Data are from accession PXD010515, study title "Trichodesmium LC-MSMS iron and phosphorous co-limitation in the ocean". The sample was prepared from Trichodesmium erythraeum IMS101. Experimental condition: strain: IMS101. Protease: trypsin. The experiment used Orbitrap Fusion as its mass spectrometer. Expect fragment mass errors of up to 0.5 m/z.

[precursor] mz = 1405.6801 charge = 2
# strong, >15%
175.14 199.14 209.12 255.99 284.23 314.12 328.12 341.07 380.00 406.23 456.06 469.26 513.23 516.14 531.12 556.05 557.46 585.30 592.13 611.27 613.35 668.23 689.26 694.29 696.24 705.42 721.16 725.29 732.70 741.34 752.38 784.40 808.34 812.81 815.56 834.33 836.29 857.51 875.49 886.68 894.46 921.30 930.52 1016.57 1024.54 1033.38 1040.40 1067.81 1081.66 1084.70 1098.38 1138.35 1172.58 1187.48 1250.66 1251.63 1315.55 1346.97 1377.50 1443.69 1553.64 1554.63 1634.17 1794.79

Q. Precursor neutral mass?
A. 2809.346 Da, which is the difference m/z − 1.00728 multiplied by 2.

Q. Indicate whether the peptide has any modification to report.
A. Modifications to report: none.

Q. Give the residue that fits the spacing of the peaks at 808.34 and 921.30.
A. They sit 112.96 apart, and that matches leucine or isoleucine (L/I) (residue mass 113.08).

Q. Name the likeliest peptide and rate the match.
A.
#1 LITPWGFSNIQSSENNTINYQNNR [confident, 99%]

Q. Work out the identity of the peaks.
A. 808.34 -> y6, 694.29 -> y5, 1553.64 -> y13, 328.12 -> b3, 531.12 -> y4, 921.30 -> y7, 611.27 -> b5, 1554.63 -> y13 13C, 513.23 -> y4-H2O, 175.14 -> y1, 209.12 -> b2-H2O, 815.56 -> b7, 1794.79 -> y15, 1250.66 -> y10, 1016.57 -> b9, 668.23 -> b6, 199.14 -> a2

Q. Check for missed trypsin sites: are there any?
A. None present.

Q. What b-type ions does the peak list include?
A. b3, b5, b6, b7 and b9.

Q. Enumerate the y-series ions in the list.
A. y1, y4, y5, y6, y7, y10, y13 and y15.

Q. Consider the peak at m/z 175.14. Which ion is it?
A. The ion y1 gives the peak at m/z 175.14; it corresponds to the last residue (R), charge 1+.